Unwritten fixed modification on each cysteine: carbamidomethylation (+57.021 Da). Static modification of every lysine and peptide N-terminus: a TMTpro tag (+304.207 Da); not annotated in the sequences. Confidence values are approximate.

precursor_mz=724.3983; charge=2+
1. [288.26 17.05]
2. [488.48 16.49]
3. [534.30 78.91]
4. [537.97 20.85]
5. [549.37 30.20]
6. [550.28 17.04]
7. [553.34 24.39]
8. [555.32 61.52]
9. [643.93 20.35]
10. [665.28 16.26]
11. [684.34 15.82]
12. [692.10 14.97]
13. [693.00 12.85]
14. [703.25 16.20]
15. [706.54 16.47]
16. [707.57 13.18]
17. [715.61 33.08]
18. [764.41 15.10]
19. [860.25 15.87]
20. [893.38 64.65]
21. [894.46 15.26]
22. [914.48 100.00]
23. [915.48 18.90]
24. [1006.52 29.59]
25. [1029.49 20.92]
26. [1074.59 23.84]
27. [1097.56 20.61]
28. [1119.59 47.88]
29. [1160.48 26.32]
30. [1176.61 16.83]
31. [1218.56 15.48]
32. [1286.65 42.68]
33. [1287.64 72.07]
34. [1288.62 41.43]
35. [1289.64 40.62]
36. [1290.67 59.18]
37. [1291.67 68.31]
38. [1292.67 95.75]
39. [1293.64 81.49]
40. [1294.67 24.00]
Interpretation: NDMVELLGPR 99%
Calculated mass: 1446.7825 Da
Backbone bonds with an ion: 8 of 9
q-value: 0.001
Observed mass: 1446.782 Da
Order taken from the database: P9-R10
Peak labels: b2+ 534.30 | y5+ 555.32 | b3+ 665.28 | y6+ 684.34 | p-H2O++ 715.61 | b4+ 764.41 | b5+ 893.38 | b5+ isotope 894.46 | y8+ 914.48 | y8+ isotope 915.48 | b6+ 1006.52 | y9+ 1029.49 | b7+ 1119.59 | b8+ 1176.61

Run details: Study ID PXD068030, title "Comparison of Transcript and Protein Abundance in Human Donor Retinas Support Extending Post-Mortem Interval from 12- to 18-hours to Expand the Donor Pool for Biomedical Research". The sample comes from Homo sapiens. The study tested whether extending the post-mortem interval from 12 to 18 hours changes transcript and protein abundance in human donor retinas. Paired eyes from 7 donors were used: the right eye retina was preserved at 12 hours and the left eye at 18 hours. Proteins were measured by TMTpro 16-plex quantitative proteomics, with all samples in one multiplex split into high-pH fractions. Recorded for this sample: material: retina (macular punch inferior to fovea); mixed in multiplex: post-mortem interval 12 h and 18 h, 7 donors; fraction: high pH fraction 23% acetonitrile. Digestion of the proteins employed trypsin. Acquisition: CID on Orbitrap Eclipse. MS2 resolution: low (0.5 m/z tolerance).